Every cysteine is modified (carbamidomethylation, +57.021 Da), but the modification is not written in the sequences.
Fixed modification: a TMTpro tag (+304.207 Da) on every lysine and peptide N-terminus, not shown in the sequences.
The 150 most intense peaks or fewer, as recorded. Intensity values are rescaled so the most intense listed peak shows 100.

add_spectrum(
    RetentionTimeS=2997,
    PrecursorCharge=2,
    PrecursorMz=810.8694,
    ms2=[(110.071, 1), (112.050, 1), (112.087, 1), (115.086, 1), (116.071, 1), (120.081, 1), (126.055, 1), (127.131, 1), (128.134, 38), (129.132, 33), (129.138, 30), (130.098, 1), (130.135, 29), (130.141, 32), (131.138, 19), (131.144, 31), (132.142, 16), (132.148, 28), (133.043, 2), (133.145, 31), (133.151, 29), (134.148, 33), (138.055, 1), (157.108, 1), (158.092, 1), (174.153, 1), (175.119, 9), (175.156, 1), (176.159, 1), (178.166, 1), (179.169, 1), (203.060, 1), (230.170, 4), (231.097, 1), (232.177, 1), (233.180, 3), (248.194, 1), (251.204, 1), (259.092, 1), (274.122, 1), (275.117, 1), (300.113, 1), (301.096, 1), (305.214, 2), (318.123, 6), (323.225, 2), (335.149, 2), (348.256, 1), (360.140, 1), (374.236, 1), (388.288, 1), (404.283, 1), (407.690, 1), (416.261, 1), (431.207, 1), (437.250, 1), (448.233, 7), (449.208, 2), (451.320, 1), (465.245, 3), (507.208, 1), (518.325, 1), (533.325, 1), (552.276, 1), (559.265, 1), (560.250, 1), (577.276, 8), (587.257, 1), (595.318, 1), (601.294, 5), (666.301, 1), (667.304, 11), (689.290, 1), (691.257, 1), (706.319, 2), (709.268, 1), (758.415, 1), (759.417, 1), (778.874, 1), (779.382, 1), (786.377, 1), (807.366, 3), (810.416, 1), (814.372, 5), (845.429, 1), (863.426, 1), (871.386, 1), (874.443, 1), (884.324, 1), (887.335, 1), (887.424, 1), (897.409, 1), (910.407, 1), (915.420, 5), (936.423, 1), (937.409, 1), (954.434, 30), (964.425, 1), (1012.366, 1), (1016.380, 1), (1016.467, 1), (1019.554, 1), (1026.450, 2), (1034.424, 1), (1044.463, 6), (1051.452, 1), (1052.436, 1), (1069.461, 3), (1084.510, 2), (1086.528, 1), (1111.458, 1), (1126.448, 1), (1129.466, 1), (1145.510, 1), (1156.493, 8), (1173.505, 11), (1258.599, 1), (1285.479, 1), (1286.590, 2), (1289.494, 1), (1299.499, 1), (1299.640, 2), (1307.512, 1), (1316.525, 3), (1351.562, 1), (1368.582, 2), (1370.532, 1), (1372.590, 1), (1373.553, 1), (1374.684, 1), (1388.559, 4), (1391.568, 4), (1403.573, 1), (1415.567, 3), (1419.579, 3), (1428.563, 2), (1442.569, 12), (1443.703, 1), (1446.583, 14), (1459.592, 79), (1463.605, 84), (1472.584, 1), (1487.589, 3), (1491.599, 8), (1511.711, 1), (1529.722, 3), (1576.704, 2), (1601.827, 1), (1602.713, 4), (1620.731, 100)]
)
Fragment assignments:
* 175.119 = y1 +R
* 335.149 = y2 +C
* 448.233 = y3 +I
* 577.276 = y4 +E
* 706.319 = y5 +E
* 807.366 = y6 +T
* 954.434 = y7 +F
* 1069.461 = y8 +D
* 1156.493 = y9 +S
* 465.245 = b1 +C
* 552.276 = b2 +S
* 667.304 = b3 +D
* 814.372 = b4 +F
* 915.420 = b5 +T
* 1044.463 = b6 +E
* 1173.505 = b7 +E
* 1286.590 = b8 +I
* 157.108 = y1-H2O
* 158.092 = y1-NH3
* 318.123 = y2-NH3
* 431.207 = y3-NH3
* 559.265 = y4-H2O
* 560.250 = y4-NH3
* 689.290 = y5-NH3
* 936.423 = y7-H2O
* 937.409 = y7-NH3
* 1051.452 = y8-H2O
* 1052.436 = y8-NH3
* 897.409 = b5-H2O
* 1026.450 = b6-H2O
* 437.250 = a1
* 786.377 = a4
* 887.424 = a5
* 1016.467 = a6
* 1145.510 = a7
* 1258.599 = a8
* 1620.731 = p
* 360.140 = internal-TEE
* 507.208 = internal-FTEE
* 112.087 = Imm-R-NH3
* 120.081 = Imm-F
* 133.043 = Imm-C(cam)
* 305.214 = cleaved tag
* 127.131 = reporter ion
* 128.134 = reporter ion
* 129.132 = reporter ion
* 129.138 = reporter ion
* 130.135 = reporter ion
* 130.141 = reporter ion
* 131.138 = reporter ion
* 131.144 = reporter ion
* 132.142 = reporter ion
* 132.148 = reporter ion
* 133.145 = reporter ion
* 133.151 = reporter ion
* 134.148 = reporter ion
Likeliest peptide: CSDFTEEICR
Confidence: 99%
Modifications: only the fixed ones
Calculated monoisotopic mass: 1619.7244 Da
Share of listed intensity explained: 67%
Bonds covered: 9 of 9
Protein match: Isocitrate dehydrogenase [NAD] subunit alpha, mitochondrial (Idh3a, Q99NA5)
Protein's organism: Rattus norvegicus

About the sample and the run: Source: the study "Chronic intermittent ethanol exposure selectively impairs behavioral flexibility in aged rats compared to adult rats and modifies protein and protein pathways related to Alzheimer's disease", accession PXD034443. Organism: Rattus norvegicus. The sample: material: hippocampus; time: aged (70 weeks old at start); tmt mix: ethanol gavage and water gavage rats; fraction: 12. Digestion protease: trypsin. Tandem mass spectra were obtained on Q Exactive HF.